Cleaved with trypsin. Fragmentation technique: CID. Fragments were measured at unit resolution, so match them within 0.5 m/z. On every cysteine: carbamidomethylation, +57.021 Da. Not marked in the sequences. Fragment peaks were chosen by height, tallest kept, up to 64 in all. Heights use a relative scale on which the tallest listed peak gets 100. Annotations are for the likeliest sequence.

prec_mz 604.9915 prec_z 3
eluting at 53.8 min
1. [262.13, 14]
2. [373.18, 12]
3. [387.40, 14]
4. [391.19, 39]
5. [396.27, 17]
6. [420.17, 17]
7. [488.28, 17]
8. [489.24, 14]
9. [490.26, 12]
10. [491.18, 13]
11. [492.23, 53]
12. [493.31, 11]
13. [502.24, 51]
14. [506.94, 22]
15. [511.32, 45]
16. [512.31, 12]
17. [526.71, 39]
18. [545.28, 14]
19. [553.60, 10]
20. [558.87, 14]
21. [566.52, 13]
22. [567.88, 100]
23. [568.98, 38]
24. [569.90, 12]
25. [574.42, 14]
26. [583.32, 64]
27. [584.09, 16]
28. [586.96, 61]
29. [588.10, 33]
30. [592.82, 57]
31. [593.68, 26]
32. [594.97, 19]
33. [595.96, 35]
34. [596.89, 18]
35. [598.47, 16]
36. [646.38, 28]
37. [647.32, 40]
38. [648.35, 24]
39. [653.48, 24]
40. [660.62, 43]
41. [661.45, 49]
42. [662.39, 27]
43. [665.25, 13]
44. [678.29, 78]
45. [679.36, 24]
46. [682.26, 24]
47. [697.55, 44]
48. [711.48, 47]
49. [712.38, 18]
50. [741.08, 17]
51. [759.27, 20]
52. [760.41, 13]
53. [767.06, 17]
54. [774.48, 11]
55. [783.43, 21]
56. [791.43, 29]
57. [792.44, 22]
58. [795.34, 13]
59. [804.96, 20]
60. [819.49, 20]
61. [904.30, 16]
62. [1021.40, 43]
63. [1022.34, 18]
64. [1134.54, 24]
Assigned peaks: 373.18 is b7^2; 420.17 is y4; 491.18 is y5; 511.32 is b9^2; 545.28 is y6-17; 583.32 is y11^2; 697.55 is b13^2; 741.08 is b14^2
Peptide: RPALPLPIYDDAASSAR
Confidence in the match: 99%
Chemical formula: C80H129N23O25
Explained intensity: 13%
Cleavages seen: 6 of 16
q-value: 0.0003
Neutral mass: 1811.953 Da